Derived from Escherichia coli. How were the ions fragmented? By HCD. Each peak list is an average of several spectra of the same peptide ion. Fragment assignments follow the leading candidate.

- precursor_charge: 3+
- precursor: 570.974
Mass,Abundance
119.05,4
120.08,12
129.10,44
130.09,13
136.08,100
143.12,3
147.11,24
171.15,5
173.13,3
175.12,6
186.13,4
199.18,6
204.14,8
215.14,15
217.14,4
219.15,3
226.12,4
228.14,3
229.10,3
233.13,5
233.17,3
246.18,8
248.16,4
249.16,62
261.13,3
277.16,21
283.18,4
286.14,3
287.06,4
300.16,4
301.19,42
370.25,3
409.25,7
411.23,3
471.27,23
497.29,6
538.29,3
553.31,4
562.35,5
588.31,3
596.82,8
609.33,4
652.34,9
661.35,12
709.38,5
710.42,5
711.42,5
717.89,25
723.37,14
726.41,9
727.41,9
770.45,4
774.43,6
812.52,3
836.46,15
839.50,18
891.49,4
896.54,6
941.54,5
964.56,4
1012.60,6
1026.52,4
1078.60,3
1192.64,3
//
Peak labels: 147.11 -> y(1) +K; 246.18 -> y(2) +V; 409.25 -> y(3) +Y; 538.29 -> y(4) +E; 609.33 -> y(5) +A; 723.37 -> y(6) +N; 836.46 -> y(7) +I; 964.56 -> y(8) +K; 1078.60 -> y(9) +N; 1192.64 -> y(10) +N; 596.82 -> y(10)^2+; 661.35 -> y(11)^2+ +E; 717.89 -> y(12)^2+ +I; 774.43 -> y(13)^2+ +L; 277.16 -> b(2) +YL; 129.10 -> y(1)-H2O; 130.09 -> y(1)-NH3; 588.31 -> y(10)-NH3^2+; 652.34 -> y(11)-H2O^2+; 709.38 -> y(12)-NH3^2+; 249.16 -> a(2); 228.14 -> int. IN; 229.10 -> int. NN; 136.08 -> Imm-Y
Best hit: YLIENNKINAEYVK (99%)
Modified residues: none
Molecular formula: C78H123N19O24
Intensity explained: 60%
Backbone bonds with an ion: 13 of 13
From protein: Formate dehydrogenase, nitrate-inducible, major subunit (fdnG, P24183)
Protein positions: 290-303